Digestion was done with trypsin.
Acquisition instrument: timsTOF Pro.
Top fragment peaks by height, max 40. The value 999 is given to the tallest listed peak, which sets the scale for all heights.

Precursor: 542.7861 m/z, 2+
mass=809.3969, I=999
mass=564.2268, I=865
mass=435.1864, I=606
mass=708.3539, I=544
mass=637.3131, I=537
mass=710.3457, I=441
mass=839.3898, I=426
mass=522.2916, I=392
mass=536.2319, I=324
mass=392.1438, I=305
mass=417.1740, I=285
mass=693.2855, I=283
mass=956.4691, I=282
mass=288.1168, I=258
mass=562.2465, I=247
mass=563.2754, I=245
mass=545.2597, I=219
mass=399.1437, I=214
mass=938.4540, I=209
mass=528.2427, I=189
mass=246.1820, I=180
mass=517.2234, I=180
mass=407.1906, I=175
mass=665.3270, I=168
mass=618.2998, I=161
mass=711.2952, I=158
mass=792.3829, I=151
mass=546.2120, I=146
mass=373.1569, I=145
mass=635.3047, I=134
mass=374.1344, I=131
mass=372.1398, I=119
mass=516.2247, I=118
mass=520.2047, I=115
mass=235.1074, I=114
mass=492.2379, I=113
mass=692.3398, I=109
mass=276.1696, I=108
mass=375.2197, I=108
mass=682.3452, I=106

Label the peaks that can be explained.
{"246.1820": "y2 +VK", "375.2197": "y3 +E", "522.2916": "y4 +F", "637.3131": "y5 +D", "708.3539": "y6 +A", "809.3969": "y7 +T", "956.4691": "y8 +F", "276.1696": "b2 +KF", "563.2754": "b5 +TAD", "710.3457": "b6 +F", "839.3898": "b7 +E", "938.4540": "b8 +V", "792.3829": "y7-NH3", "545.2597": "b5-H2O", "692.3398": "b6-H2O", "288.1168": "internal-TAD", "374.1344": "internal-DFE-H2O", "392.1438": "internal-DFE", "435.1864": "internal-FTAD"}

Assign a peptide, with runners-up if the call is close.
1. KFTADFEVK | 99%

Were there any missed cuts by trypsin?
It contains 1, located after K1.

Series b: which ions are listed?
b2, b5, b6, b7 and b8.

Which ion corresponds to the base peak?
The annotation at m/z 809.3969 is y7, which stands for the last 7 residues (TADFEVK), charge 1+.

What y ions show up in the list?
y2, y3, y4, y5, y6, y7 and y8.